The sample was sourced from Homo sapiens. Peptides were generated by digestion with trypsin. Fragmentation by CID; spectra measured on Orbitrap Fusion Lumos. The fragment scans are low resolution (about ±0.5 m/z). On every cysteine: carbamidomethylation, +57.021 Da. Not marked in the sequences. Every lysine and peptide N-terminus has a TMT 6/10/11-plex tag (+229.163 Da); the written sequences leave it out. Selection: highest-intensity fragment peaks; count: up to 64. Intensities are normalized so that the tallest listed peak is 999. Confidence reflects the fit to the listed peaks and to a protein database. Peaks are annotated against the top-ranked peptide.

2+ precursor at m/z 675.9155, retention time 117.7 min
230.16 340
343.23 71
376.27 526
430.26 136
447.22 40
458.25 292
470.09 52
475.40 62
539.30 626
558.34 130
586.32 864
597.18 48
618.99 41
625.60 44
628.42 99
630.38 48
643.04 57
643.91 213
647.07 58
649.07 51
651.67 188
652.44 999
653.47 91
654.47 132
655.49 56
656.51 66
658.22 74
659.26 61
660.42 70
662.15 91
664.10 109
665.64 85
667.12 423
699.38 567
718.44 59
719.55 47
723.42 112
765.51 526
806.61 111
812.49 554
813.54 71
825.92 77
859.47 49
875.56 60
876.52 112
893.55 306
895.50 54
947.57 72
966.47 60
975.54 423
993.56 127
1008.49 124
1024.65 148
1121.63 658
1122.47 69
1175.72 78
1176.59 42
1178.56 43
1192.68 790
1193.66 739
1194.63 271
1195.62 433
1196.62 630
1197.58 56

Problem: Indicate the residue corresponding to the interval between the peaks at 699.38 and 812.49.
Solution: Measured gap 113.11 versus residue mass 113.08: a match to leucine or isoleucine (L/I).

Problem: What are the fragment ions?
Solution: 376.27 -> y1 | 539.30 -> y2 | 652.44 -> y3 | 765.51 -> y4 | 893.55 -> y5 | 447.22 -> y5^2 | 1024.65 -> y6 | 458.25 -> b2 | 586.32 -> b3 | 699.38 -> b4 | 812.49 -> b5 | 975.54 -> b6 | 875.56 -> y5-18 | 876.52 -> y5-17 | 430.26 -> a2 | 558.34 -> a3 | 947.57 -> a6 | 667.12 -> precursor-18^2 | 653.47 -> y3+i | 813.54 -> b5+i

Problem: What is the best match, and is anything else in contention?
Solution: PMQILYK
Probability: 99%

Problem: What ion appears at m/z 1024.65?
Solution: That peak, m/z 1024.65, is y6: the last 6 residues (MQILYK), charge 1+.